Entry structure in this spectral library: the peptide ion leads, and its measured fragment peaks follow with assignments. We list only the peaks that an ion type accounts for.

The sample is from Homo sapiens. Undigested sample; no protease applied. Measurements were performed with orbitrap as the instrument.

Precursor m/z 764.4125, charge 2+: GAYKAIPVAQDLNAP
116.071 73 y1
136.076 59 imm(Y)
169.134 20 internal PV-CO
187.108 29 y2
197.129 20 internal PV
201.123 14 internal DL-CO
228.135 12 internal LN
229.118 9 internal DL
244.093 16 internal QD
268.166 12 internal PVA
284.125 8 y3-NH3
292.130 9 b3
292.166 22 internal YK
299.172 6 internal VAQ
313.224 7 internal KAI
315.130 30 internal AQD
343.161 12 internal DLN
363.203 5 internal AYK
396.224 17 y4-H2O
414.198 13 internal VAQD
420.224 15 b4
463.266 6 a5
473.251 30 b5-H2O
476.288 6 internal YKAI
491.262 74 b5
511.252 51 y5-H2O
576.351 19 a6
604.345 100 b6
624.336 12 internal PVAQDL
701.400 26 b7
800.467 51 b8
809.416 36 y8-H2O
871.505 29 b9
1114.589 34 b11
Confidence in the match: 99%

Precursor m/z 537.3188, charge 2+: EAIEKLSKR
112.087 14 imm(R-NH3)
157.108 27 y1-H2O
173.092 24 a2
175.119 41 y1
201.087 32 b2
371.733 10 y6-H2O²⁺
373.220 9 y3-NH3
380.737 7 y6²⁺
390.246 20 y3
503.330 37 y4
528.315 21 precursor-H2O²⁺
631.425 64 y5
742.457 7 y6-H2O
760.468 100 y6
873.552 17 y7
Confidence in the match: 99%

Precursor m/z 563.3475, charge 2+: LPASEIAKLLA
183.149 54 a2
203.139 44 y2
211.144 42 b2
256.130 30 internal PAS
270.109 18 internal ASE-H2O
288.119 26 internal ASE
313.224 19 internal IAK
330.166 29 internal SEI
385.171 48 internal PASE
401.203 40 internal ASEI
426.307 24 y4-H2O
444.317 21 y4
470.261 25 a5
480.245 19 b5-H2O
498.256 67 b5
515.356 18 y5
569.292 55 internal PASEIA
583.345 13 a6
611.341 18 b6
682.379 19 b7
782.477 26 a8
792.458 92 b8-H2O
810.471 100 b8
826.503 30 y8-H2O
844.514 16 y8
895.564 27 a9
915.550 21 y9
923.556 51 b9
1012.605 24 y10
Confidence in the match: 99%

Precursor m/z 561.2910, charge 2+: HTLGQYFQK
110.071 100 imm(H)
120.081 52 imm(F)
129.102 60 y1-H2O
130.086 11 y1-NH3
136.076 88 imm(Y)
147.113 9 y1
211.119 5 a2
239.114 15 b2
257.161 7 y2-H2O
258.145 11 y2-NH3
422.239 8 y3
537.278 13 b5
585.301 5 y4
672.346 5 a6
682.331 11 b6-H2O
700.341 19 b6
883.469 6 y7
Confidence in the match: 99%